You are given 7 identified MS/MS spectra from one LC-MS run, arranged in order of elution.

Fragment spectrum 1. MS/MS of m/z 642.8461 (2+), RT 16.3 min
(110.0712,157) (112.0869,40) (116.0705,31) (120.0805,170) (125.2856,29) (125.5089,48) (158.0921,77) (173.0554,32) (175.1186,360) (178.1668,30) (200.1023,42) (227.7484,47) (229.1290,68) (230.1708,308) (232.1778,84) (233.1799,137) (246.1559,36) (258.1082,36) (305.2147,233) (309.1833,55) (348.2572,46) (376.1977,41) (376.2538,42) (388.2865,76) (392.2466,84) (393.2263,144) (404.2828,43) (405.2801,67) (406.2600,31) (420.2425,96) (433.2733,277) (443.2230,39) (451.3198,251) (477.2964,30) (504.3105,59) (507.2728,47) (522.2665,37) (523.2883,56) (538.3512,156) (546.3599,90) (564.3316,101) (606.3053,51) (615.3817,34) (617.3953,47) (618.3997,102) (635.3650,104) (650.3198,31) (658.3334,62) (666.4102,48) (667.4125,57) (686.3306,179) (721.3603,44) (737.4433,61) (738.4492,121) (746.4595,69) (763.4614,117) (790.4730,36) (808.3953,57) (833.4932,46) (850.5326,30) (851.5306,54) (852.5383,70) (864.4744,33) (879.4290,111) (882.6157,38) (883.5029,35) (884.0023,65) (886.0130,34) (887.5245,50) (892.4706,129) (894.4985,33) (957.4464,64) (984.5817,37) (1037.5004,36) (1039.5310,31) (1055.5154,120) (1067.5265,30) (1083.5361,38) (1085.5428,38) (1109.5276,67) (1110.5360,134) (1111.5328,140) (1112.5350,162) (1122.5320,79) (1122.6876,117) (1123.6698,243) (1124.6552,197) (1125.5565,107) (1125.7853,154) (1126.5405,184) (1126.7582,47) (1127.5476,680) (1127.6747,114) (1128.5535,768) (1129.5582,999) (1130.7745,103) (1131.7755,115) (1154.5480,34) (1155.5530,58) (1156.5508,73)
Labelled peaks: 175.1186 = y1; 246.1559 = y2; 393.2263 = y3; 522.2665 = y4; 650.3198 = y5; 721.3603 = y6; 808.3953 = y7; 879.4290 = y8; 406.2600 = b1; 477.2964 = b2; 564.3316 = b3; 635.3650 = b4; 892.4706 = b6; 1039.5310 = b7; 158.0921 = y1-NH3; 229.1290 = y2-NH3; 376.1977 = y3-NH3; 864.4744 = a6; 112.0869 = imm. R-NH3; 120.0805 = imm. F; 305.2147 = tag ion
Putative IDs:
#1 [TMTpro]-TASAQEFAR [good]

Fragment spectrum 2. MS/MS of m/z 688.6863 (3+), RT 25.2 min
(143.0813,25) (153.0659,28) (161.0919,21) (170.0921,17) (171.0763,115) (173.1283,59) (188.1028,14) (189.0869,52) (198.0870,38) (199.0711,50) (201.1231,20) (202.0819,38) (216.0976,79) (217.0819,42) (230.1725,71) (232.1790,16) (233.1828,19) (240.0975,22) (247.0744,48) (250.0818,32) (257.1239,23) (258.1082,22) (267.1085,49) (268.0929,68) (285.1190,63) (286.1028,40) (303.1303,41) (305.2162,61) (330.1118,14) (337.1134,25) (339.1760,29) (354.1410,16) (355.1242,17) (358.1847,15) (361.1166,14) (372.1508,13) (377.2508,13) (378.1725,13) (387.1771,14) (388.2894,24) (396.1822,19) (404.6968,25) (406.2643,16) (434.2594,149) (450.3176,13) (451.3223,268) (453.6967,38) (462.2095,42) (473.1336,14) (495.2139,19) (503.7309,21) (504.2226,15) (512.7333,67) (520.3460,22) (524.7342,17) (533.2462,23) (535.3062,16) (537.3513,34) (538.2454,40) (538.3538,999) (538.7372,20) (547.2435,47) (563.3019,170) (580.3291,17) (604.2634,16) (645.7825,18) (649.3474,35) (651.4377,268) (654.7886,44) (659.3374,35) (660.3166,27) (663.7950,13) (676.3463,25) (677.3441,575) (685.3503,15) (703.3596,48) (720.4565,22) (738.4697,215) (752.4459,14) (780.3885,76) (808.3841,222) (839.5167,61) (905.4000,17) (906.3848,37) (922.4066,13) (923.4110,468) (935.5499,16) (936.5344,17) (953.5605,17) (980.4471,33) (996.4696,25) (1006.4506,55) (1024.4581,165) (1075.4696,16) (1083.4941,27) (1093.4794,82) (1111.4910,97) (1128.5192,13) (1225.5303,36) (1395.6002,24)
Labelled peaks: 451.3223 = y1; 538.3538 = y2; 651.4377 = y3; 738.4697 = y4; 839.5167 = y5; 953.5605 = y6; 434.2594 = b1; 563.3019 = b2; 677.3441 = b3; 808.3841 = b4; 923.4110 = b5; 1024.4581 = b6; 1111.4910 = b7; 1225.5303 = b8; 520.3460 = y2-H2O; 720.4565 = y4-H2O; 935.5499 = y6-H2O; 936.5344 = y6-NH3; 685.3503 = y10-H2O^2; 659.3374 = b3-H2O; 660.3166 = b3-NH3; 905.4000 = b5-H2O; 906.3848 = b5-NH3; 1006.4506 = b6-H2O; 1093.4794 = b7-H2O; 1395.6002 = b10-H2O; 406.2643 = a1; 535.3062 = a2; 649.3474 = a3; 780.3885 = a4; 996.4696 = a6; 1083.4941 = a7; 161.0919 = internal TS-CO; 171.0763 = internal TS-H2O; 173.1283 = internal SI-CO; 188.1028 = internal NT-CO; 189.0869 = internal TS; 198.0870 = internal NT-H2O; 199.0711 = internal DT-H2O; 201.1231 = internal SI; 202.0819 = internal SN; 216.0976 = internal NT; 217.0819 = internal DT; 247.0744 = internal MD; 285.1190 = internal TSN-H2O; 303.1303 = internal TSN; 361.1166 = internal NMD; 305.2162 = tag ion
Putative IDs:
#1 [TMTpro]-EENMDTSNTSISK[TMTpro] [firm]

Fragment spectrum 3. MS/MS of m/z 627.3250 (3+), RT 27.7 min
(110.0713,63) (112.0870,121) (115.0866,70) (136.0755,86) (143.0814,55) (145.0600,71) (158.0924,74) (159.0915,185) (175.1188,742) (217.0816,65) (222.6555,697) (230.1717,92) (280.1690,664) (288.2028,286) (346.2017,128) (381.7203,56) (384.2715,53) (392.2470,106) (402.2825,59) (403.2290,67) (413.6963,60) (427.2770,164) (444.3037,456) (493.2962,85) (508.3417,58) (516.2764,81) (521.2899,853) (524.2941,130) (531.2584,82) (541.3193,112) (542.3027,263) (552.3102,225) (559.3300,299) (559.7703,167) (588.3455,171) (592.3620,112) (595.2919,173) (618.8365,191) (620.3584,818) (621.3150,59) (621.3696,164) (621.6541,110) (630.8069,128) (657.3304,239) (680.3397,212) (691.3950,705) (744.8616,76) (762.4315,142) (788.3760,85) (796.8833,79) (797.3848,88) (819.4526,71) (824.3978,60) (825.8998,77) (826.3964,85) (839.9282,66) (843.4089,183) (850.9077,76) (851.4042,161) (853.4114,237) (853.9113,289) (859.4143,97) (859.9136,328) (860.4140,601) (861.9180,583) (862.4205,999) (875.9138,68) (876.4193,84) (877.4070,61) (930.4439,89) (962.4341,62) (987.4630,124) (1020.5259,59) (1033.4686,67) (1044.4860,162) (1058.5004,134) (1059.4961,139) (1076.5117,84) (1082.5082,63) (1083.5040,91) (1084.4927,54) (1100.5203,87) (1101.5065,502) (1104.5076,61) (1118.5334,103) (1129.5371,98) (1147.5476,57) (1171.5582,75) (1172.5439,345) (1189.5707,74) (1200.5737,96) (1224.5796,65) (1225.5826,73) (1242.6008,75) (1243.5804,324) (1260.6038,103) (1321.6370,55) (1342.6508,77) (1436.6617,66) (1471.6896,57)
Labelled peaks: 175.1188 = y1; 288.2028 = y2; 444.3037 = y3; 222.6555 = y3^2; 559.3300 = y4; 280.1690 = y4^2; 531.2584 = y9^2; 1118.5334 = y10; 559.7703 = y10^2; 1189.5707 = y11; 595.2919 = y11^2; 1260.6038 = y12; 630.8069 = y12^2; 680.3397 = y13^2; 744.8616 = y14^2; 392.2470 = b1; 521.2899 = b2; 620.3584 = b3; 691.3950 = b4; 762.4315 = b5; 819.4526 = b6; 1020.5259 = b9; 1321.6370 = b11; 1436.6617 = b12; 796.8833 = b13^2; 158.0924 = y1-NH3; 427.2770 = y3-NH3; 541.3193 = y4-H2O; 542.3027 = y4-NH3; 657.3304 = y5-NH3; 843.4089 = y6-NH3; 930.4439 = y7-NH3; 987.4630 = y8-NH3; 1044.4860 = y9-NH3; 1100.5203 = y10-H2O; 1101.5065 = y10-NH3; 1171.5582 = y11-H2O; 1172.5439 = y11-NH3; 1242.6008 = y12-H2O; 1243.5804 = y12-NH3; 1342.6508 = y13-NH3; 1471.6896 = y14-NH3; 788.3760 = b13-NH3^2; 493.2962 = a2; 592.3620 = a3; 621.3150 = precursor-H2O^3; 621.6541 = precursor-NH3^3; 115.0866 = internal AA-CO; 143.0814 = internal AA; 145.0600 = internal GS; 112.0870 = imm. R-NH3; 159.0915 = imm. W; 797.3848 = b13^2 M+1
Putative IDs:
#1 [TMTpro]-SEVAAGGGSWDDRLR [firm]

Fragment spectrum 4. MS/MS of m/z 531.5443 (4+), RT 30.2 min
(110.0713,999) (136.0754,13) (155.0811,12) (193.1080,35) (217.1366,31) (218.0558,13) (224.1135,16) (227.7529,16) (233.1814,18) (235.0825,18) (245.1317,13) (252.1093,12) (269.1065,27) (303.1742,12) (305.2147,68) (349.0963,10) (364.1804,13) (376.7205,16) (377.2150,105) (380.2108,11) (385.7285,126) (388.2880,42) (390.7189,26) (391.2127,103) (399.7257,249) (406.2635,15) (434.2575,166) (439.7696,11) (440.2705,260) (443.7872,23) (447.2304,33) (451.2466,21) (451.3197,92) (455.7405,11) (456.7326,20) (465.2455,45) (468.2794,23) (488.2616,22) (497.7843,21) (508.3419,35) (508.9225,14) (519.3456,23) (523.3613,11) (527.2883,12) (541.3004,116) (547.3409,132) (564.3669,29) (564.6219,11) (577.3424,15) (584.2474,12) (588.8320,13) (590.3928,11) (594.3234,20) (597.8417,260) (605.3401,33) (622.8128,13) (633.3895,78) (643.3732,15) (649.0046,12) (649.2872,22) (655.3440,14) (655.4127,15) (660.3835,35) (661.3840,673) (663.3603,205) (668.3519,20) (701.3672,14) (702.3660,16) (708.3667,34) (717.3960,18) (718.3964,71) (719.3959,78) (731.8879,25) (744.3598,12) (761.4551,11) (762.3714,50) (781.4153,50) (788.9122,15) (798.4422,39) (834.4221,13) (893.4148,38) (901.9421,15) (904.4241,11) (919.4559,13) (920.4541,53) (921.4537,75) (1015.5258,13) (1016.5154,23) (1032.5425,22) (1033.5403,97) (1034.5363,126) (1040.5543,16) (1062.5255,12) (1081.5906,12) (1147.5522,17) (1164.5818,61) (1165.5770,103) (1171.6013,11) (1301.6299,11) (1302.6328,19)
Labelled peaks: 451.3197 = y1; 440.2705 = y5^2; 497.7843 = y6^2; 1081.5906 = y7; 541.3004 = y7^2; 597.8417 = y8^2; 663.3603 = y9^2; 731.8879 = y10^2; 488.2616 = y10^3; 788.9122 = y11^2; 434.2575 = b1; 547.3409 = b2; 661.3840 = b3; 798.4422 = b4; 399.7257 = b4^2; 465.2455 = b5^2; 622.8128 = b8^2; 590.3928 = y2-NH3; 761.4551 = y4-NH3; 588.8320 = y8-H2O^2; 643.3732 = b3-H2O; 781.4153 = b4-NH3; 390.7189 = b4-H2O^2; 391.2127 = b4-NH3^2; 456.7326 = b5-NH3^2; 406.2635 = a1; 519.3456 = a2; 633.3895 = a3; 527.2883 = precursor-NH3^4; 217.1366 = internal ML-CO; 224.1135 = internal NH-CO; 245.1317 = internal ML; 252.1093 = internal NH; 269.1065 = internal HM; 110.0713 = imm. H; 305.2147 = tag ion
Putative IDs:
#1 [TMTpro]-ELNHMLSDTGNRK[TMTpro] [firm]

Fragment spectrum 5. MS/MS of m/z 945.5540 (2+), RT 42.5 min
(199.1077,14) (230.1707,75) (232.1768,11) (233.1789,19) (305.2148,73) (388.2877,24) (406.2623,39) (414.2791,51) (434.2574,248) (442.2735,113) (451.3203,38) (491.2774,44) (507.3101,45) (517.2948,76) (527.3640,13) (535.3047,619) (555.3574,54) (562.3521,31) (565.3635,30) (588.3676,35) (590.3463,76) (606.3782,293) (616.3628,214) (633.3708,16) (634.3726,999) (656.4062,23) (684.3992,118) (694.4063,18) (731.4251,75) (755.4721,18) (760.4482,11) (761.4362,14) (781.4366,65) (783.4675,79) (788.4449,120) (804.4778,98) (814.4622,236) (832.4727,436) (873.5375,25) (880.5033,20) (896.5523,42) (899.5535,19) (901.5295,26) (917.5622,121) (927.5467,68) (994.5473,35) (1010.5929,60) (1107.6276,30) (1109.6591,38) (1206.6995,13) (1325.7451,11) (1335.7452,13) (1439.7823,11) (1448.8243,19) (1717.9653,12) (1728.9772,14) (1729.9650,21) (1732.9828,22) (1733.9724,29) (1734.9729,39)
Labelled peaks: 451.3203 = y1; 565.3635 = y2; 694.4063 = y3; 781.4366 = y4; 880.5033 = y5; 994.5473 = y6; 1107.6276 = y7; 1206.6995 = y8; 1335.7452 = y9; 1448.8243 = y10; 442.2735 = b1; 555.3574 = b2; 684.3992 = b3; 783.4675 = b4; 896.5523 = b5; 1010.5929 = b6; 1109.6591 = b7; 1325.7451 = b9; 1439.7823 = b10; 414.2791 = a1; 527.3640 = a2; 656.4062 = a3; 755.4721 = a4; 305.2148 = tag ion
Putative IDs:
#1 [TMTpro]-HLEVLNVSENK[TMTpro] [firm]

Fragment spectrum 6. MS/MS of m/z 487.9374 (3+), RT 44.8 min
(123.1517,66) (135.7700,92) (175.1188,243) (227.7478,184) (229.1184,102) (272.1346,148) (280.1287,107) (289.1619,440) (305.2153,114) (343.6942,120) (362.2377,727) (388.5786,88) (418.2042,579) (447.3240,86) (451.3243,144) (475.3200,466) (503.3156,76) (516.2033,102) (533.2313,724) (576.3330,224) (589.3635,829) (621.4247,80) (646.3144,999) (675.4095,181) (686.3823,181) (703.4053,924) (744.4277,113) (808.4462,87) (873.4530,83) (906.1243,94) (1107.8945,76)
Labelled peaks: 175.1188 = y1; 289.1619 = y2; 418.2042 = y3; 533.2313 = y4; 646.3144 = y5; 362.2377 = b1; 475.3200 = b2; 589.3635 = b3; 703.4053 = b4; 272.1346 = y2-NH3; 516.2033 = y4-NH3; 686.3823 = b4-NH3; 447.3240 = a2; 675.4095 = a4; 229.1184 = internal LD; 305.2153 = tag ion
Putative IDs:
#1 [TMTpro]-GLNNLLDENR [firm]

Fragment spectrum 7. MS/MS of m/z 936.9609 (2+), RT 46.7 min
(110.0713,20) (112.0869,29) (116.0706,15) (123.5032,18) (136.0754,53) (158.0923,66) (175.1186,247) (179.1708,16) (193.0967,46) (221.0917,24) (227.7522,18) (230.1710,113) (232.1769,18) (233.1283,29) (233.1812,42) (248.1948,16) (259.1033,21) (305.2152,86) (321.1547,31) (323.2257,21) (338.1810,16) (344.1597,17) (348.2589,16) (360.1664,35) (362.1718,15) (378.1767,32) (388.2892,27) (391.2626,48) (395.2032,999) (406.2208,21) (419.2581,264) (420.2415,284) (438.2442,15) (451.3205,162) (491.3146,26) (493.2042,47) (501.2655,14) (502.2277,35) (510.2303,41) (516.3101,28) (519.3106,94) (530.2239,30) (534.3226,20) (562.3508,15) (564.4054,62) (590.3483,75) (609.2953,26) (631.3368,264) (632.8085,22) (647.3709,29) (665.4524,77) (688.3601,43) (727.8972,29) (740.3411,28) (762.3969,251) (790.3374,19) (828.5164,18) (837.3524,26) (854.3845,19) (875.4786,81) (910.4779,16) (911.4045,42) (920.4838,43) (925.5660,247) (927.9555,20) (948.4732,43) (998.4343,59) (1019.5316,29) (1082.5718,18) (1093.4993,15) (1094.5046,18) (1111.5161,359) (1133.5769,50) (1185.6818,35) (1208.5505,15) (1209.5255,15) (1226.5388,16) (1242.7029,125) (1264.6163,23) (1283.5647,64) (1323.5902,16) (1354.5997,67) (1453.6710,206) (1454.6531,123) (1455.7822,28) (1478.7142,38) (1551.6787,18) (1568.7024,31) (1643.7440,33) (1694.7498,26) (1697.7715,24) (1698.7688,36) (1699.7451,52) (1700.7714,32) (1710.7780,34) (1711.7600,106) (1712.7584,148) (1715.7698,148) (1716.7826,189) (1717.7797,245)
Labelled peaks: 175.1186 = y1; 338.1810 = y2; 395.2032 = y3; 510.2303 = y4; 609.2953 = y5; 740.3411 = y6; 854.3845 = y7; 911.4045 = y8; 998.4343 = y9; 1111.5161 = y10; 1226.5388 = y11; 1283.5647 = y12; 1354.5997 = y13; 1453.6710 = y14; 420.2415 = b1; 519.3106 = b2; 590.3483 = b3; 647.3709 = b4; 762.3969 = b5; 875.4786 = b6; 1019.5316 = b8; 1133.5769 = b9; 1264.6163 = b10; 1478.7142 = b12; 1698.7688 = b14; 158.0923 = y1-NH3; 321.1547 = y2-NH3; 378.1767 = y3-NH3; 493.2042 = y4-NH3; 837.3524 = y7-NH3; 1093.4993 = y10-H2O; 1094.5046 = y10-NH3; 1208.5505 = y11-H2O; 1209.5255 = y11-NH3; 491.3146 = a2; 562.3508 = a3; 927.9555 = precursor-H2O^2; 193.0967 = internal GY-CO; 221.0917 = internal GY; 259.1033 = internal SGN; 112.0869 = imm. R-NH3; 136.0754 = imm. Y; 305.2152 = tag ion
Putative IDs:
#1 [TMTpro]-DVAGDISGNMVDGYR [firm]

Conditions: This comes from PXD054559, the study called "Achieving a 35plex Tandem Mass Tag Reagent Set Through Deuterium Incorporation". The sample originates from Homo sapiens. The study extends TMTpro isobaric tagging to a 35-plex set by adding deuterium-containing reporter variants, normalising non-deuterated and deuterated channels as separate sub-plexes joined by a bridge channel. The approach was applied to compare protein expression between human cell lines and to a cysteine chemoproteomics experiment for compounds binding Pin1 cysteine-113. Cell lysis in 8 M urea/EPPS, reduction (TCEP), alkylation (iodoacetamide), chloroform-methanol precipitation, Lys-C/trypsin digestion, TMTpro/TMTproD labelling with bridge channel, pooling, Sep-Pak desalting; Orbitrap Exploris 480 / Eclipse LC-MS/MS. Digestion protease: trypsin. Fragmentation method: HCD.